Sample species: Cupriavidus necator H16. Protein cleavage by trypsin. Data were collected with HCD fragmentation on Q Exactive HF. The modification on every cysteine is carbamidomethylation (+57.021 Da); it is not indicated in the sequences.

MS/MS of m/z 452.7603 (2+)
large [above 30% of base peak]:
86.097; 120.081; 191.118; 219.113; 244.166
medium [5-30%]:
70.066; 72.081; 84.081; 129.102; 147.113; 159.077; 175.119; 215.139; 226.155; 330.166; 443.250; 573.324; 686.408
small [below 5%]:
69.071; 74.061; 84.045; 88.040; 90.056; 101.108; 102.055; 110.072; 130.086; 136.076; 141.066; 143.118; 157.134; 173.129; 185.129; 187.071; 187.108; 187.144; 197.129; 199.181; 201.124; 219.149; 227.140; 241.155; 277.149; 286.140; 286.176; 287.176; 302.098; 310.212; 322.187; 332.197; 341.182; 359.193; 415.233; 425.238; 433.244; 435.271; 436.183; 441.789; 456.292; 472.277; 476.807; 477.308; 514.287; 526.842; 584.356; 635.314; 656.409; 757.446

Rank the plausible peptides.
FAITLDPK
Assignment confidence: very strong, 99%

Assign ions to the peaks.
70.066,imm. P
74.061,imm. T
84.081,imm. K-NH3
86.097,imm. L/I
88.040,imm. D
101.108,imm. K
120.081,imm. F
129.102,y1-H2O
130.086,y1-NH3
147.113,y1
157.134,int. AI-CO
185.129,int. AI
187.144,int. IT-CO
191.118,a2
197.129,int. IT-H2O
215.139,int. IT
219.113,b2
226.155,y2-H2O
227.140,y2-NH3
244.166,y2
286.176,int. AIT
330.166,int. TLD
332.197,b3
341.182,y3-H2O
359.193,y3
415.233,b4-H2O
433.244,b4
443.250,int. ITLD
472.277,y4
573.324,y5
686.408,y6
757.446,y7

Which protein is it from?
Heat shock protein 33 (HSP33) (H16_A1191, Q0KCD9), residues 121 to 128.